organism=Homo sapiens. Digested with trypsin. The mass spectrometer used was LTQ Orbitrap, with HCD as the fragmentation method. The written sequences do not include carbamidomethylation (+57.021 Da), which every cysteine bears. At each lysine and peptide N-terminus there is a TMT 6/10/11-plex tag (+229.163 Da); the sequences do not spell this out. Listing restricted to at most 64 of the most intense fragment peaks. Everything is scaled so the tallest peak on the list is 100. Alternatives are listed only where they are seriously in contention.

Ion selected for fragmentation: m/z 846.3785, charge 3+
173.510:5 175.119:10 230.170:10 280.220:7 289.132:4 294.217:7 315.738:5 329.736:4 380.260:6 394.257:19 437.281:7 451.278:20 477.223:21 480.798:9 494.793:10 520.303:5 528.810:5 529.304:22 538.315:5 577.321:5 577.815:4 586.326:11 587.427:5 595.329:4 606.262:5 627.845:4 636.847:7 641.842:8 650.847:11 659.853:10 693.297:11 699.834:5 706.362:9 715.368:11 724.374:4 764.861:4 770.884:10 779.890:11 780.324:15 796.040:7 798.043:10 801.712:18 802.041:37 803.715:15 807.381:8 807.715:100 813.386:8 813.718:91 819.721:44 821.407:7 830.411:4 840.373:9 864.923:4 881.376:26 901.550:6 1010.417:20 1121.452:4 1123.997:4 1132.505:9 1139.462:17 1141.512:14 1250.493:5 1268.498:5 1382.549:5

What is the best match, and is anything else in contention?
KAENSS[Phospho]NEEETSSEGNMR
Estimated probability: 95%

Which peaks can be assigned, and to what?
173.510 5 unknown
175.119 10 y1
230.170 10 intact tag
280.220 7 unknown
289.132 4 y2-NH3
294.217 7 b1(2+)
315.738 5 unknown
329.736 4 b2(2+)
380.260 6 unknown
394.257 19 b3(2+)
437.281 7 unknown
451.278 20 b4(2+)
477.223 21 y4
480.798 9 unknown
494.793 10 b5(2+)
520.303 5 unknown
528.810 5 unknown
529.304 22 b6-H3PO4(2+)
538.315 5 unknown
577.321 5 unknown
577.815 4 unknown
586.326 11 b7-H3PO4(2+)
587.427 5 b1
595.329 4 unknown
606.262 5 y5
627.845 4 unknown
636.847 7 unknown
641.842 8 unknown
650.847 11 b8-H3PO4(2+)
659.853 10 unknown
693.297 11 y6
699.834 5 b8(2+)
706.362 9 unknown
715.368 11 b9-H3PO4(2+)
724.374 4 unknown
764.861 4 unknown
770.884 10 unknown
779.890 11 b10-H3PO4(2+)
780.324 15 y7
796.040 7 unknown
798.043 10 unknown
801.712 18 unknown
802.041 37 unknown
803.715 15 unknown
807.381 8 unknown
807.715 100 unknown
813.386 8 unknown
813.718 91 precursor-H3PO4(3+)
819.721 44 unknown
821.407 7 unknown
830.411 4 b11-H3PO4(2+)
840.373 9 precursor-H2O(3+)
864.923 4 unknown
881.376 26 y8
901.550 6 b4
1010.417 20 y9
1121.452 4 y10-H2O
1123.997 4 unknown
1132.505 9 unknown
1139.462 17 y10
1141.512 14 unknown
1250.493 5 y11-H2O
1268.498 5 y11
1382.549 5 y12